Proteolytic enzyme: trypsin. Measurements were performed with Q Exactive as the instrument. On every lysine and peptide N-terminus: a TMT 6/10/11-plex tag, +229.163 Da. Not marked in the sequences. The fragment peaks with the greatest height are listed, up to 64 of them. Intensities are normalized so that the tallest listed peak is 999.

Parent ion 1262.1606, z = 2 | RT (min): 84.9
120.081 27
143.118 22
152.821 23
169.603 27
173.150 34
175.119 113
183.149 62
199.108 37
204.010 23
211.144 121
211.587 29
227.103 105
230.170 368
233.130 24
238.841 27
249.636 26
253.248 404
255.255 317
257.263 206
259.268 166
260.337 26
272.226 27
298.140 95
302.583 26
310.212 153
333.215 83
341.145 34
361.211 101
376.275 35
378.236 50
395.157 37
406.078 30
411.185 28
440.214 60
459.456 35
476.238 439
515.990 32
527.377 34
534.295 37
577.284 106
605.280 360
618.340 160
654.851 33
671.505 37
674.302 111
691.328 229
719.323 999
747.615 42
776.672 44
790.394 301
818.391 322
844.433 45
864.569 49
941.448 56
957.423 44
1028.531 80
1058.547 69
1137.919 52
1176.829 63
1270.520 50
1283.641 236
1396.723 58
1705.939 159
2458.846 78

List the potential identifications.
MDENVPLVIPEVNPEAMAGIR [99%]

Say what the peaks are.
m/z 175.119: y1
m/z 183.149: internal PL-CO
m/z 199.108: internal PE-CO
m/z 211.144: internal PL
m/z 227.103: internal PE
m/z 230.170: whole tag
m/z 298.140: internal PEA
m/z 310.212: internal VPL
m/z 333.215: a1
m/z 341.145: internal NPE
m/z 361.211: b1
m/z 440.214: internal ENVP
m/z 476.238: b2
m/z 577.284: a3
m/z 605.280: b3
m/z 618.340: y6
m/z 691.328: a4
m/z 719.323: b4
m/z 790.394: a5
m/z 818.391: b5
m/z 844.433: y8
m/z 941.448: y9-NH3
m/z 1028.531: b7
m/z 1283.641: y12
m/z 1396.723: y13
m/z 1705.939: y16

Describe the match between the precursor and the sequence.
Against the calculated m/z of 1262.1611, the error is -0.4 ppm.

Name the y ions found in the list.
y1, y6, y8, y12, y13 and y16.

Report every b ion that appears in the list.
b1, b2, b3, b4, b5 and b7.